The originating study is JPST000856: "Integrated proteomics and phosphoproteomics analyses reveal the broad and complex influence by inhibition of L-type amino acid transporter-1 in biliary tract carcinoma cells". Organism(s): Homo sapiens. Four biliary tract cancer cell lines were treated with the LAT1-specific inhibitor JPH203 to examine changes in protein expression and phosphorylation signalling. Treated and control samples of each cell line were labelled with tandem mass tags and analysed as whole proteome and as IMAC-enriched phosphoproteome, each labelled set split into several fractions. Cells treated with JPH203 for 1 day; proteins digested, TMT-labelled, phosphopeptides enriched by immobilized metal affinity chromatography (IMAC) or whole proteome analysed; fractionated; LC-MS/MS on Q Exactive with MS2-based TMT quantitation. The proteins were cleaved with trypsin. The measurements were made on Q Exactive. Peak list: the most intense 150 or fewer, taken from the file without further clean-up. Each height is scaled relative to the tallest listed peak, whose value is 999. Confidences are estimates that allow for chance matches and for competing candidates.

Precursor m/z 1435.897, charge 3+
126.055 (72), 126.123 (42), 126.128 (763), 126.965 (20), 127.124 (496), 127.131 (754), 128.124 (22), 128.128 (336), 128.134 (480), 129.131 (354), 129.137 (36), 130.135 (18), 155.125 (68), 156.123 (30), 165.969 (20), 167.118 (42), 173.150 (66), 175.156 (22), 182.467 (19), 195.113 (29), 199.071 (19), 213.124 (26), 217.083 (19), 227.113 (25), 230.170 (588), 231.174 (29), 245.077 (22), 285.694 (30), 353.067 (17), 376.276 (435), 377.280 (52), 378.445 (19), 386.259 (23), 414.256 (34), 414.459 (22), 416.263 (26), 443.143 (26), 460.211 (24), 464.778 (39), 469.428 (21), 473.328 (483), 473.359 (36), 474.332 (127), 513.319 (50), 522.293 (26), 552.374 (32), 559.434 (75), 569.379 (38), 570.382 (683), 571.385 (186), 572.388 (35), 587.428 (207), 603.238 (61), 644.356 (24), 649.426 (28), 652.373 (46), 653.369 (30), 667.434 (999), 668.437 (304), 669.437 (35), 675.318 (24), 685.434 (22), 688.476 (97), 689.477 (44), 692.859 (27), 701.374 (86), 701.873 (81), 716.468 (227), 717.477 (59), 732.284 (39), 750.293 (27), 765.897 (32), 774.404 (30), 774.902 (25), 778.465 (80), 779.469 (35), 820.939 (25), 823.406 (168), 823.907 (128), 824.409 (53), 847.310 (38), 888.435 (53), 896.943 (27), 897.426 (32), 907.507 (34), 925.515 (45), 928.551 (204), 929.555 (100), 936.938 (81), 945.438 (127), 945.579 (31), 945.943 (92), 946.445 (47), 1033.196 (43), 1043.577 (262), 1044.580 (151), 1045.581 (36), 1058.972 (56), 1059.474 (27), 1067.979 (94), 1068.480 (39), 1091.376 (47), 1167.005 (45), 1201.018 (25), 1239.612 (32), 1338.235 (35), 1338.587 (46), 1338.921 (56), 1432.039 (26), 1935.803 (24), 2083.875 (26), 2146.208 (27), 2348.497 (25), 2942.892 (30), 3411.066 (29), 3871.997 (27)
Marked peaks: y(1) +K[+229.1629] = 376.276, y(2) +P = 473.328, y(3) +P = 570.382, y(3)(2+) = 285.694, y(4) +P = 667.434, y(6) +EE = 925.515, b(1) +[+229.1629]-K[+229.1629] = 587.428, b(2) +E = 716.468, b(4) +PD = 928.551, b(4)(2+) = 464.778, b(5) +D = 1043.577, b(5)(2+) = 522.293, b(8)(2+) +SRD = 701.374, b(9)(2+) +E = 765.897, b(10)(2+) +D = 823.406, b(12)(2+) +ED = 945.438, y(3)-18 = 552.374, y(4)-18 = 649.426, y(5)-18 = 778.465, y(6)-18 = 907.507, b(8)-17(2+) = 692.859, b(14)-17(2+) = 1058.972, a(1) = 559.434, a(2) = 688.476, PP-28 internal = 167.118, PP internal = 195.113, DE-28 internal = 217.083, DE internal = 245.077, intact tag = 230.170, tag reporter = 126.123, tag reporter = 126.128, tag reporter = 127.124, tag reporter = 127.131, tag reporter = 128.124, tag reporter = 128.128, tag reporter = 128.134, tag reporter = 129.131, tag reporter = 129.137, tag reporter = 130.135, intact tag iso1 = 231.174, y(1) iso1 = 377.280, y(2) iso1 = 474.332, y(3) iso1 = 571.385, y(3) iso2 = 572.388, y(4) iso1 = 668.437, y(4) iso2 = 669.437, a(2) iso1 = 689.477, b(8)(2+) iso1 = 701.873, b(2) iso1 = 717.477, y(5)-18 iso1 = 779.469, b(10)(2+) iso1 = 823.907, b(10)(2+) iso2 = 824.409, b(4) iso1 = 929.555, b(12)(2+) iso1 = 945.943, b(12)(2+) iso2 = 946.445, b(5) iso1 = 1044.580, b(5) iso2 = 1045.581, b(14)-17(2+) iso1 = 1059.474
ID: [+229.1629]-K[+229.1629]EPDDSRDEDEDEDES[+79.9663]S[+79.9663]EEDS[+79.9663]EDEEPPPK[+229.1629] (confidence 70%)